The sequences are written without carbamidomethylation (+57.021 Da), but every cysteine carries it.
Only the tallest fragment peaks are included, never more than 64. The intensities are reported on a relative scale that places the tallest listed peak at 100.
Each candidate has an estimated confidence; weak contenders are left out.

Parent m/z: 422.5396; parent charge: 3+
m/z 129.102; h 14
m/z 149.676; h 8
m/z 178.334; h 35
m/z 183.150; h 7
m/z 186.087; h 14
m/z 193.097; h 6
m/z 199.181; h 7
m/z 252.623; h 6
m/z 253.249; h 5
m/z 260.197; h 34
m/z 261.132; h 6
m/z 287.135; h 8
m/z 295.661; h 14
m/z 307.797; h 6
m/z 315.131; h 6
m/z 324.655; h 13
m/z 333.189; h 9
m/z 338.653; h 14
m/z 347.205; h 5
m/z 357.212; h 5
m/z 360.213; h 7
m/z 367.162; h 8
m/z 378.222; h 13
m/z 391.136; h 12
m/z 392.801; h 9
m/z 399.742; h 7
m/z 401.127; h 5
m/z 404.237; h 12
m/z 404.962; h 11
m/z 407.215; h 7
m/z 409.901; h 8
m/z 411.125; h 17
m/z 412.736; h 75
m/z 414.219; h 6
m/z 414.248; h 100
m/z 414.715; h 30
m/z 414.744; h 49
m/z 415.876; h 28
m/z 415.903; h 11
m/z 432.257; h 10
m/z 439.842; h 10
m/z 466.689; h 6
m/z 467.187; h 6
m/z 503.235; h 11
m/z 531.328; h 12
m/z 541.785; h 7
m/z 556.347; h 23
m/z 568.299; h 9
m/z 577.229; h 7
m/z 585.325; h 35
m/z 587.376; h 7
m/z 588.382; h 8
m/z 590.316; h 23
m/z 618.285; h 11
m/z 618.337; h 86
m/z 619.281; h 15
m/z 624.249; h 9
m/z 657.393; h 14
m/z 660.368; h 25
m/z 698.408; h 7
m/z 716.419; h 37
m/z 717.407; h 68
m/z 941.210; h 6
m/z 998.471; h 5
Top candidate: KAM(ox)DDVGGDITK
Match confidence: 0.90
Could also be: none
Modifications: oxidation on M3; Molecular formula: C51H88N14O21S; Precursor error: +0.0 ppm; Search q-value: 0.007; From protein: Aconitate hydratase A (acnA, P63433); Location: 105-116; Protein's organism: Staphylococcus aureus; Observed mass: 1264.597 Da; Order not shown by the fragments: K1-D5, G8-K12
Marked peaks: y6 590.316, y6 2+ 295.661, b5 577.229, b6 2+ +V 338.653, b7 2+ +G 367.162, y1-H2O 129.102

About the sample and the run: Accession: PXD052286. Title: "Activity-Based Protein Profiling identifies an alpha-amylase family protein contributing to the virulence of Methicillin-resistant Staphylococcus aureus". Species: Staphylococcus aureus. Experimental condition: strain: USA300 JE2; material: cells; medium: tryptic soy agar with 100 mM MgCl2; time: 24 h growth; extract: streptavidin enrichment of probe-labelled proteins. Protein cleavage by trypsin. Fragmentation: CID; instrument: LTQ Orbitrap.